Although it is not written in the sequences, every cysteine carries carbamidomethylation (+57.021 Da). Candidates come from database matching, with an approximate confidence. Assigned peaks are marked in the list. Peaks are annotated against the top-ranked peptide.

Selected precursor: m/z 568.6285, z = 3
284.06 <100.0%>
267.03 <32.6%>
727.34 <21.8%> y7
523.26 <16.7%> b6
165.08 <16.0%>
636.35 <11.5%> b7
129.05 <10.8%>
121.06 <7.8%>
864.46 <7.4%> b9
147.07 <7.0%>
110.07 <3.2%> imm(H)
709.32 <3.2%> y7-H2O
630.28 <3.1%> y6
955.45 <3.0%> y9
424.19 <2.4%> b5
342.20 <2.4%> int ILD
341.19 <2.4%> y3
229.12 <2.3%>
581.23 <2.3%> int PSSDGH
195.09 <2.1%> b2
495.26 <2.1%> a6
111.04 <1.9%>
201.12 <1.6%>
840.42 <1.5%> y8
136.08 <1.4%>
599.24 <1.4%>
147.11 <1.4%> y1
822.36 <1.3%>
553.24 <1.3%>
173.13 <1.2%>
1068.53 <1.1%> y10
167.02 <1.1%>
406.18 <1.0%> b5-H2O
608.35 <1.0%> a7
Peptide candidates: {"HGASAVILDLPSSDGHK": "99%"}
Modifications: none
Formula: C73H118N22O25
Calculated monoisotopic mass: 1702.8638 Da
Matched intensity: 32%
Bonds covered: 10 of 16
From protein: 3-hydroxyacyl-CoA dehydrogenase type-2 (hsd17b10, Q5XJS8)
Organism: Danio rerio
Stretches of unproven order: H1-G2, A3-A5, S12-D14, G15-H16

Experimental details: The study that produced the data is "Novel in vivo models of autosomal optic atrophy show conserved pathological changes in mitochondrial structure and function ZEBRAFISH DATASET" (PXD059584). Sample source (organism): Danio rerio. Proteins were proteolysed with trypsin. Instrument | Q Exactive. Fragment m/z values are singly charged equivalents where a charge could be assigned, and as recorded otherwise.